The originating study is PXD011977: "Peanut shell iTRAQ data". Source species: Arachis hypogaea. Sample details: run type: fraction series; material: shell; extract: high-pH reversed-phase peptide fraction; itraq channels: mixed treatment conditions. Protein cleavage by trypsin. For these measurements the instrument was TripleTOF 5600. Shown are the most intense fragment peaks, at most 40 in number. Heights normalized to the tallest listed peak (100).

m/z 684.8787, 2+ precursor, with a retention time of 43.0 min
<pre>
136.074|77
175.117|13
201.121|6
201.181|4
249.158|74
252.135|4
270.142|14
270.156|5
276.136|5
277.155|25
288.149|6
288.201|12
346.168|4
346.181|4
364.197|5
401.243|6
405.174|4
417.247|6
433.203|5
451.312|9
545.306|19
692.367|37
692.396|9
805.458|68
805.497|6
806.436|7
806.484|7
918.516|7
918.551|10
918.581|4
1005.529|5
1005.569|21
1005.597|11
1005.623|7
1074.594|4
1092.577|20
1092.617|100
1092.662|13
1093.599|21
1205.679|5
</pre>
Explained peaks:
175.12  y(1) +R
288.20  y(2) +L
417.25  y(3) +E
545.31  y(4) +Q
692.37  y(5) +F
805.46  y(6) +L
918.55  y(7) +I
1005.57  y(8) +S
1092.62  y(9) +S
1205.68  y(10) +L
277.16  b(2) +YL
1074.59  y(9)-H2O
346.18  b(3)-H2O
433.20  b(4)-H2O
806.44  b(7)-H2O
249.16  a(2)
276.14  internal FQ
405.17  internal FQE
136.07  imm. Y
Ranked matches:
  YLSSILFQELR (confidence 99%)
PTMs: none
Matched intensity: 74%
Backbone bonds with an ion: 10 of 10
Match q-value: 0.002
Precursor neutral mass: 1367.743 Da